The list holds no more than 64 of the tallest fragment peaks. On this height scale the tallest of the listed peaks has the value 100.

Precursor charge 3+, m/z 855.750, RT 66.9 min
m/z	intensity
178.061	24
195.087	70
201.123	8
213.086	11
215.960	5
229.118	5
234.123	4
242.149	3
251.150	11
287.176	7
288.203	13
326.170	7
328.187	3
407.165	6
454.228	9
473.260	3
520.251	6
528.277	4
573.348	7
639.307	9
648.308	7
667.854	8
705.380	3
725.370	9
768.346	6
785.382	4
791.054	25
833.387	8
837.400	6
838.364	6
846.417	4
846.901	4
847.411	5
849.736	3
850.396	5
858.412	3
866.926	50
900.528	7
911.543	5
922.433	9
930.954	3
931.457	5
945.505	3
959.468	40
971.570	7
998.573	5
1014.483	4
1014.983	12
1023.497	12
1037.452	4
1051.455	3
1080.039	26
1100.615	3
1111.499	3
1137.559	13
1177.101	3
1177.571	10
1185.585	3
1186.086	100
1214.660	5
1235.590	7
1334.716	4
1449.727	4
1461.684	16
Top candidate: GHPDLQGQPADDIFESIGDRELR (99%)
Modified residues: none
Calculated monoisotopic mass: 2564.2255 Da
Explained intensity: 76%
Bonds covered: 12 of 22
Neutral mass: 2564.228 Da
Fragment annotation: {"1186.09": "y21++", "195.09": "b2", "866.93": "y15++", "959.47": "y17++", "1080.04": "y19++", "791.05": "y21+++", "1137.56": "y20++", "288.20": "y2", "1014.98": "y18-NH3++", "1023.50": "y18++", "213.09": "int. PD", "1177.57": "y21-NH3++", "725.37": "y12++", "922.43": "y16-NH3++", "639.31": "int. PDLQGQ", "454.23": "int. PDLQ", "833.39": "b8", "201.12": "int. SI", "667.85": "y11++", "326.17": "int. PDL", "648.31": "b6", "287.18": "y4++", "573.35": "y4", "520.25": "b5", "407.17": "b4", "229.12": "int. DL", "931.46": "y16++ isotope", "1334.72": "y11", "1014.48": "y18-H2O++", "1449.73": "y12", "849.74": "precursor-H2O+++", "858.41": "y15-NH3++", "930.95": "y16++", "242.15": "int. LQ", "473.26": "y8++", "945.51": "y8"}

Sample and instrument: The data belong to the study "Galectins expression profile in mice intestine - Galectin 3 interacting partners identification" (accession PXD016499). The sample is from Mus musculus. Sample details: strain: C57BL/6; material: jejunum enterocytes. Enzyme used for proteolysis: trypsin. Ions fragmented via HCD.